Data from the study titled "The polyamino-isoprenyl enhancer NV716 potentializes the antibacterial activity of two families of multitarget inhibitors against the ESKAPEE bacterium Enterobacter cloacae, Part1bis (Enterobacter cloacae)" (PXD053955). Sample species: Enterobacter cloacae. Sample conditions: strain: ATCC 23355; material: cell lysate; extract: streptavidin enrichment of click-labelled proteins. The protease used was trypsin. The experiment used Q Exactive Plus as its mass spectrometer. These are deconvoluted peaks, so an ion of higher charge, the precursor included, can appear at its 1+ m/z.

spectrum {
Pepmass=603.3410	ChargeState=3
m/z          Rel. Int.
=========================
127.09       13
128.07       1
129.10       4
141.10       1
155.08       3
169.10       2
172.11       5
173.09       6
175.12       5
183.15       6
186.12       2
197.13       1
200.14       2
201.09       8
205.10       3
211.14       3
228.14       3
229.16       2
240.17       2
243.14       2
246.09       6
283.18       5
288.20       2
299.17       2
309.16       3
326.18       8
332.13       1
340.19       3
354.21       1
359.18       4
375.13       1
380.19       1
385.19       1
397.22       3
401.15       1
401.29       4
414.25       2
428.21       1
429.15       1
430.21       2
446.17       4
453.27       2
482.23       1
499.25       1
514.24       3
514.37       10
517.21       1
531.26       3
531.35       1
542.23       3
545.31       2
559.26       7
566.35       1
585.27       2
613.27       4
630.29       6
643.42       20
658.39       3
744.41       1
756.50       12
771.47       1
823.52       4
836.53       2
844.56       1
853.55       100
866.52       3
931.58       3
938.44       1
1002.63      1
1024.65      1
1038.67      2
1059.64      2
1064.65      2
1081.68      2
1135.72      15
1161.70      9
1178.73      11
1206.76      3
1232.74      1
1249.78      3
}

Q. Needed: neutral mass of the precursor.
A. Subtract 1.00728 from the m/z and multiply the result by 3: 1807.001 Da.

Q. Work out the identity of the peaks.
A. 175.12 = y1+ +R; 288.20 = y2+ +L; 401.29 = y3+ +L; 514.37 = y4+ +L; 643.42 = y5+ +E; 756.50 = y6+ +L; 853.55 = y7+ +P; 1024.65 = y8+ +K(carb); 1081.68 = y9+ +G; 1178.73 = y10+ +P; 201.09 = b2+ +AE; 332.13 = b3+ +M; 446.17 = b4+ +N; 559.26 = b5+ +I; 630.29 = b6+ +A; 836.53 = y7-NH3+; 1064.65 = y9-NH3+; 1161.70 = y10-NH3+; 1232.74 = y11-NH3+; 429.15 = b4-NH3+; 542.23 = b5-NH3+; 613.27 = b6-NH3+; 938.44 = b9-NH3+; 173.09 = a2+; 531.26 = a5+; 127.09 = int PG-CO; 141.10 = int AP-CO; 155.08 = int PG; 169.10 = int AP; 183.15 = int PL-CO; 200.14 = int NI-CO; 211.14 = int PL; 228.14 = int NI; 246.09 = int MN; 299.17 = int NIA; 326.18 = int PGK(carb); 340.19 = int PLE; 359.18 = int MNI; 375.13 = int EMN; 397.22 = int APGK(carb); 430.21 = int MNIA; 453.27 = int PLEL; 566.35 = int PLELL

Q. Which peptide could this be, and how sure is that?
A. AEMNIAPGK(carb)PLELLLR (fairly confident, 90%)

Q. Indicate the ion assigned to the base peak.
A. The ion at m/z 853.55 is y7+, corresponding to the last 7 residues (PLELLLR), charge 1+.